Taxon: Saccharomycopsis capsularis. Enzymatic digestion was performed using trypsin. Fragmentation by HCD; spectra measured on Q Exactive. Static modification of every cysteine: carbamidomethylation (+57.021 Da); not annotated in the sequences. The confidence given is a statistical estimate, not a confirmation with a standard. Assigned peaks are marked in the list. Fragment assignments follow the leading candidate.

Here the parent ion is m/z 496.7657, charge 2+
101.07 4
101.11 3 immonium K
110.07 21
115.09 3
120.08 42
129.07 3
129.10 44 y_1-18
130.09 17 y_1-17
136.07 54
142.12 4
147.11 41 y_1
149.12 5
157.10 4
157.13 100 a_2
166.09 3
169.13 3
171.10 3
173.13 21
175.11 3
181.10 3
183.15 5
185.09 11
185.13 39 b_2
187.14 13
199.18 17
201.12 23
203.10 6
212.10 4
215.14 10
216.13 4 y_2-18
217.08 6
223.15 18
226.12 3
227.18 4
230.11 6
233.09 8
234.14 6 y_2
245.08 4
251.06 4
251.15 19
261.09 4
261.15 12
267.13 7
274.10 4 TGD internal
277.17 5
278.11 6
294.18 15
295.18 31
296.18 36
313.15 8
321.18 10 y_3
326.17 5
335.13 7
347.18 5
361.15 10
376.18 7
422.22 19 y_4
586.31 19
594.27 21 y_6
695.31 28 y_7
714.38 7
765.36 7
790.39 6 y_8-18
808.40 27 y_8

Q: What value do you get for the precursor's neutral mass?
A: Applying (m/z − 1.00728) × 2 yields 991.517 Da.

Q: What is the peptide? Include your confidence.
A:
* AILTGDTSSK, confident

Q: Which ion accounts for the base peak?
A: The signal at m/z 157.13 corresponds to a_2, namely the first 2 residues (AI), charge 1+, minus CO.

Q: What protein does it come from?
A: Heat shock protein 70 (DASC09_056250, A0AAV5QUU3, Saccharomycopsis crataegensis), residues 380 to 389.

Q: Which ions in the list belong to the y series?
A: y1, y2, y3, y4, y6, y7 and y8.

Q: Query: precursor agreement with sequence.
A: The calculated value is m/z 496.7666, and the resulting error is -1.8 ppm.